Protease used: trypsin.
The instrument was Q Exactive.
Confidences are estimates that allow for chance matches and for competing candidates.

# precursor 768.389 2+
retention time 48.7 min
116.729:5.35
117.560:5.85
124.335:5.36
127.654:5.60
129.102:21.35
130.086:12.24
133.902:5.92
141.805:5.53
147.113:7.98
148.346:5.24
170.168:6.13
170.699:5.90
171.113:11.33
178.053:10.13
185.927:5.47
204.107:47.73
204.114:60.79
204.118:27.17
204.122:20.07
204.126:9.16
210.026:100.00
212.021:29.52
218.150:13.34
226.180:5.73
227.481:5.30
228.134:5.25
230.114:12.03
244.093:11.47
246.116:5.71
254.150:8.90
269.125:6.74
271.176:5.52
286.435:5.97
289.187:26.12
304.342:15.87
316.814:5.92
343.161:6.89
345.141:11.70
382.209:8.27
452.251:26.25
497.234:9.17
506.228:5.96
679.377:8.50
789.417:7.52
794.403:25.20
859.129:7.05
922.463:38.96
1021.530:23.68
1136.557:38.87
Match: IGTQDVQDVQYAAK
Est. probability: 0.99
Elemental formula: C66H106N18O24
Explained intensity: 41%
Bonds covered: 10 of 13
Measured neutral mass: 1534.763 Da
Residues whose order the peaks leave open: I1-G2, T3-Q4, V9-Q10
What each peak is: y1 (147.113), y2 (218.150), y3 (289.187), y4 (452.251), y6 (679.377), y7 (794.403), y8 (922.463), y9 (1021.530), y10 (1136.557), b2 (171.113), y1-H2O (129.102), y1-NH3 (130.086), y3-H2O (271.176), b3-H2O (254.150), b4-H2O (382.209), b5-H2O (497.234), int(QDV) (343.161), int(TQD) (345.141), int(DVQY) (506.228)